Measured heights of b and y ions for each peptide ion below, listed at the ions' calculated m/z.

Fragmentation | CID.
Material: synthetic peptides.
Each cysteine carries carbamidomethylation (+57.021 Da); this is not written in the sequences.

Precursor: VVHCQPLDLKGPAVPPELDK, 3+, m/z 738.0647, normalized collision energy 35
262.140(33) (y2);
301.163(25) (y5 2+);
336.203(139) (b3);
361.176(7) (b6 2+);
375.224(88) (y3);
399.224(32) (y7 2+);
417.718(20) (b7 2+);
434.742(12) (y8 2+);
475.232(94) (b8 2+);
483.269(77) (y9 2+);
496.234(88) (b4);
504.266(54) (y4);
511.779(80) (y10 2+);
531.774(71) (b9 2+);
575.827(242) (y11 2+);
595.821(140) (b10 2+);
601.319(133) (y5);
624.292(636) (b5);
624.332(636) (b11 2+);
632.369(803) (y12 2+);
672.858(224) (b12 2+);
698.372(1000) (y6);
708.377(159) (b13 2+);
721.345(292) (b6);
746.424(9) (y14 2+);
757.911(283) (b14 2+);
794.951(371) (y15 2+);
797.440(160) (y7);
806.437(45) (b15 2+);
834.429(159) (b7);
858.980(164) (y16 2+);
868.477(205) (y8);
919.485(120) (b17 2+);
938.995(342) (y17 2+);
949.456(605) (b8);
965.530(595) (y9);
1022.552(946) (y10);
1033.541(169) (b19 2+);
1057.059(34) (y19 2+);
1062.540(575) (b9);
1150.647(34) (y11);
1190.635(220) (b10);
1247.656(31) (b11);
1263.731(19) (y12);
1378.758(12) (y13);
1415.746(6) (b13);
1514.815(31) (b14)

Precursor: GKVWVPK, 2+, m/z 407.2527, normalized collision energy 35
147.113(41) (y1);
186.124(335) (b2);
244.166(401) (y2);
265.160(1) (y4 2+);
285.192(145) (b3);
314.694(8) (y5 2+);
334.200(4) (b6 2+);
343.234(100) (y3);
378.742(40) (y6 2+);
471.271(81) (b4);
529.313(424) (y4);
570.340(345) (b5);
628.382(1000) (y5);
667.393(67) (b6);
756.477(2) (y6)

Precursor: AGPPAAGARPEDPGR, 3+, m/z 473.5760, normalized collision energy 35
175.119(13) (y1);
226.119(101) (b3);
232.140(6) (y2);
323.171(37) (b4);
329.193(292) (y3);
335.661(41) (y6 2+);
375.206(98) (b9 2+);
394.208(111) (b5);
413.712(42) (y7 2+);
423.733(7) (b10 2+);
444.220(24) (y4);
449.230(19) (y8 2+);
465.246(185) (b6);
477.741(8) (y9 2+);
488.254(3) (b11 2+);
513.260(209) (y10 2+);
522.267(9) (b7);
545.767(244) (b12 2+);
548.778(143) (y11 2+);
593.304(27) (b8);
594.294(12) (b13 2+);
597.305(1000) (y12 2+);
622.805(4) (b14 2+);
645.831(675) (y13 2+);
670.315(62) (y6);
674.342(56) (y14 2+);
749.405(23) (b9)

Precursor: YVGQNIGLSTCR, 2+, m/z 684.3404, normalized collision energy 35
263.139(80) (b2);
320.160(15) (b3);
335.150(44) (y2);
347.171(1) (y6 2+);
403.713(7) (y7 2+);
436.197(112) (y3);
448.219(53) (b4);
460.735(6) (y8 2+);
523.229(514) (y4);
553.275(181) (y10 2+);
562.262(71) (b5);
602.809(64) (y11 2+);
636.313(142) (y5);
675.346(608) (b6);
693.335(1000) (y6);
732.367(31) (b7);
806.419(242) (y7);
845.452(145) (b8);
920.462(326) (y8);
932.484(31) (b9);
1033.531(15) (b10);
1048.520(40) (y9);
1105.542(483) (y10);
1193.562(17) (b11)

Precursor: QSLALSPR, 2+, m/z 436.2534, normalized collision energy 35
175.119(6) (y1);
216.098(54) (b2);
236.648(1) (y4 2+);
272.166(157) (y5 2+);
272.172(157) (y2);
329.182(76) (b3);
359.204(1000) (y3);
372.224(5) (y7 2+);
400.219(52) (b4);
472.288(309) (y4);
513.303(30) (b5);
543.325(180) (y5);
600.335(10) (b6);
656.409(111) (y6);
697.388(1) (b7);
743.441(16) (y7)

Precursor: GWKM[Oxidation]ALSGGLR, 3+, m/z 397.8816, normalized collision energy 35
173.116(3) (y3 2+);
175.119(23) (y1);
201.627(12) (y4 2+);
244.108(165) (b2);
245.143(264) (y5 2+);
260.123(6) (b4 2+);
288.203(21) (y2);
295.641(37) (b5 2+);
301.685(35) (y6 2+);
337.203(11) (y7 2+);
345.224(115) (y3);
352.183(1000) (b6 2+);
372.203(22) (b3);
402.246(156) (y4);
410.721(22) (y8 2+);
424.210(50) (b8 2+);
452.721(11) (b9 2+);
474.768(384) (y9 2+);
489.278(963) (y5);
509.263(6) (b10 2+);
519.238(22) (b4);
590.276(60) (b5);
602.362(17) (y6);
673.399(2) (y7);
703.360(108) (b6);
790.392(3) (b7);
820.435(1) (y8)